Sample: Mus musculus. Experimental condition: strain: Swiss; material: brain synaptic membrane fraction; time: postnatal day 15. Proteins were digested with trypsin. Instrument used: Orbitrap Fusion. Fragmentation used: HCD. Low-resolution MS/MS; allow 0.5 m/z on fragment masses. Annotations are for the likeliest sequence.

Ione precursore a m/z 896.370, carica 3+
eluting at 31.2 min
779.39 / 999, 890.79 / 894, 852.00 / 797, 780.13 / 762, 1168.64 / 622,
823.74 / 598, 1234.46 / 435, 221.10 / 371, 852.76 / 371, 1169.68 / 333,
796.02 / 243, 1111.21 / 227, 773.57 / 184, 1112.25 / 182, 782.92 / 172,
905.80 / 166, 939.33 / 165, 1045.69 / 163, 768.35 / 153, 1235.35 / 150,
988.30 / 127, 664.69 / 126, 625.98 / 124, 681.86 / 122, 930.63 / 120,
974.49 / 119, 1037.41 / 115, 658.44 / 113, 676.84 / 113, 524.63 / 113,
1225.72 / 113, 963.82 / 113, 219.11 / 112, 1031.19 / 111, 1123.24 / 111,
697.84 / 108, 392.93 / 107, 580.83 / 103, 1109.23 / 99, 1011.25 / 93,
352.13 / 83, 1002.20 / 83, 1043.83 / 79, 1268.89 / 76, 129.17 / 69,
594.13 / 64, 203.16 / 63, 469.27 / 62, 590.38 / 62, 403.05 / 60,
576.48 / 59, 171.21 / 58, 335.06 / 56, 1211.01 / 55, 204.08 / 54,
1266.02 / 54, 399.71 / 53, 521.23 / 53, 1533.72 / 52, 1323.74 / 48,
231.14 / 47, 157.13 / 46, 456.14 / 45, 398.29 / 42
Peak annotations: 221.10: y2 +SD; 352.13: y3 +M; 823.74: y14++; 1123.24: y19++; 1266.02: y22++ +GDL; 157.13: b2 +GV; 664.69: b13++; 988.30: b18++; 1111.21: b20++ +DM; 1168.64: b21++ +D; 779.39: b21+++; 1234.46: b22++ +M; 852.00: b23+++ +S; 203.16: y2-H2O; 129.17: a2; 1045.69: b19++ or y18++; 890.79: prec-H2O+++
Proposed peptide: GVGDLRESKVNGDDHHEEDMDMSD [good]
Calculated mass: 2686.0871 Da; Share of listed intensity explained: 50%; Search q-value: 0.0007; From protein: Serine and arginine-rich splicing factor 11 (Srsf11, E9Q6E5); Species: Mus musculus; Neutral mass: 2686.088 Da; Residues whose order the peaks leave open: G1-V2, G3-L5, R6-V10, N11-D13, D14-E18, D19-M20